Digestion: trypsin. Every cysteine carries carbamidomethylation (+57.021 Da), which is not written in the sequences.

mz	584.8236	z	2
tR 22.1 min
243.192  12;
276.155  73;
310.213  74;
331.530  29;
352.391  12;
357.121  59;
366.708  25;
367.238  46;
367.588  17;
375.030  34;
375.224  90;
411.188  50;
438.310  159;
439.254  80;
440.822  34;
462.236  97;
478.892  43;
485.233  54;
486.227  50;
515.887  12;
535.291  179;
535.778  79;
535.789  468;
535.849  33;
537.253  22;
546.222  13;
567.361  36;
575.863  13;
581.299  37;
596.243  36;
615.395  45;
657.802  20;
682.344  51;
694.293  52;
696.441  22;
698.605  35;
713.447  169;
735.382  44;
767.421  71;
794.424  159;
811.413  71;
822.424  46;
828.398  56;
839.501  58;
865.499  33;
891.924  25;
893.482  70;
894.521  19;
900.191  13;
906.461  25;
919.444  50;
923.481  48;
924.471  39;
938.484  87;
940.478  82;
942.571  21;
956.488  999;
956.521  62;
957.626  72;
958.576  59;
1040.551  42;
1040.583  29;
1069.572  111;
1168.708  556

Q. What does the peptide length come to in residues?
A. 9 residues.

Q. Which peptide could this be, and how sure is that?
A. VIY[Phospho]KPIVEK
Conf.: 99%
Other contenders: none found

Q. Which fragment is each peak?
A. y2 at 276.16, y3 at 375.22, y6 at 713.45, y7 at 956.49, y8 at 1069.57, y8++ at 535.29, b6 at 794.42, b7 at 893.48, y5-H2O at 567.36, y6-NH3 at 696.44, y7-H2O at 938.48, a7 at 865.50, int(PIV) at 310.21, int(KPIV) at 438.31, int(PIVE) at 439.25

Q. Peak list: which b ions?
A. b6 and b7.

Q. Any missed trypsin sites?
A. No site was missed.

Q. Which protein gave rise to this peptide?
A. N-acetyltransferase ESCO2 (ESCO2, Q56NI9), residues 170 to 178.